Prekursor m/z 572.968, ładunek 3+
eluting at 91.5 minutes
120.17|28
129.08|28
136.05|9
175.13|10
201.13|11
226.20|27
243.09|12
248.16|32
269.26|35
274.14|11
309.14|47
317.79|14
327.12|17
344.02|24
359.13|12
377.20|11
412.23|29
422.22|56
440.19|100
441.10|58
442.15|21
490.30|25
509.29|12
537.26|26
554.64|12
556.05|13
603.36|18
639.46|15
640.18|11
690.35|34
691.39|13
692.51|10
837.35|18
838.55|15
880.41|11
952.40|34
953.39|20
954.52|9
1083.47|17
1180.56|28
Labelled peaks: 248.16 (y2 +TK), 377.20 (y3 +E), 490.30 (y4 +L), 603.36 (y5 +I), 690.35 (y6 +S), 837.35 (y7 +F), 952.40 (y8 +D), 1083.47 (y9 +M), 1180.56 (y10 +P), 639.46 (y11++ +P), 226.20 (b3 +PGA), 327.12 (b4 +T), 440.19 (b5 +L), 537.26 (b6 +P), 269.26 (b6++), 317.79 (b7++ +P), 880.41 (b9 +MD), 129.08 (y1-H2O), 359.13 (y3-H2O), 309.14 (b4-H2O), 422.22 (b5-H2O), 412.23 (a5), 509.29 (a6), 120.17 (Imm-F), 691.39 (y6 isotope), 953.39 (y8 isotope)
Candidate peptides:
- PGATLPPMDFSILETK (near certain)
Formula: C78H125N17O24S
Monoisotopic mass: 1715.8804 Da
Matched intensity: 76%
Protein match: Pyruvate carboxylase (LOC108715122, A0A1L8GCZ4)
Protein positions: 978-993
Organism: Xenopus laevis
Stretches of unproven order: P1-A3, T15-K16

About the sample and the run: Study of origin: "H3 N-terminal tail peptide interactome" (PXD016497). The specimen is from Xenopus laevis. Recorded for this sample: material: egg extract; extract: biotinylated H3.3 N-terminal tail peptide pull-down, streptavidin beads. Proteins were proteolysed with trypsin. Setup: Orbitrap Fusion, HCD. Fragments were measured at unit resolution, so match them within 0.5 m/z.